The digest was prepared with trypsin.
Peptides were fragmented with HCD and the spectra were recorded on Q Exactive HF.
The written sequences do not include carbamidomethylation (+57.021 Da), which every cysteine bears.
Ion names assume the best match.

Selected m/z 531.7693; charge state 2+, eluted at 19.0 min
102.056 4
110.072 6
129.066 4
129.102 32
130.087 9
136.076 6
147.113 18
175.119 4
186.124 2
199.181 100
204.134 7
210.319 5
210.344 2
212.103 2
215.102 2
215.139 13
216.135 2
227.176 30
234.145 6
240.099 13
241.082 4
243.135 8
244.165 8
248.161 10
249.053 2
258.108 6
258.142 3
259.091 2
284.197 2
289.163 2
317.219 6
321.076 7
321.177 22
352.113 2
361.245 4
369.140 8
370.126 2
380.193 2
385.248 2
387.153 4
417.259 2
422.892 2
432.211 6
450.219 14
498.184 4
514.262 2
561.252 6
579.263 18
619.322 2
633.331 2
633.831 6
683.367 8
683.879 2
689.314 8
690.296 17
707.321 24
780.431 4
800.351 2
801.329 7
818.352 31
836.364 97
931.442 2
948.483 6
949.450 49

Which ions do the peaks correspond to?
- 147.113: y1 +K
- 234.145: y2 +S
- 321.177: y3 +S
- 450.219: y4 +E
- 579.263: y5 +E
- 707.321: y6 +Q
- 836.364: y7 +E
- 949.450: y8 +L
- 227.176: b2 +IL
- 129.102: y1-H2O
- 130.087: y1-NH3
- 216.135: y2-H2O
- 432.211: y4-H2O
- 561.252: y5-H2O
- 689.314: y6-H2O
- 690.296: y6-NH3
- 818.352: y7-H2O
- 931.442: y8-H2O
- 199.181: a2
- 215.139: internal LE-CO
- 240.099: internal EQ-H2O
- 241.082: internal EE-H2O
- 243.135: internal LE
- 258.108: internal EQ
- 259.091: internal EE
- 369.140: internal EQE-H2O
- 387.153: internal EQE
- 102.056: immonium E

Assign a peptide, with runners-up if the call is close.
ILEQEESSK - high

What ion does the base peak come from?
For m/z 199.181, the assignment is a2: the first 2 residues (IL), charge 1+, minus CO.

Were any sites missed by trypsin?
It has none.

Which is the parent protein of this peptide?
Nuclease SbcCD subunit C (sbcC, Q18AP3), residues 847 to 855.

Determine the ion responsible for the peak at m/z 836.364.
mz=836.364; ion=y7; description=the last 7 residues (EQEESSK), charge 1+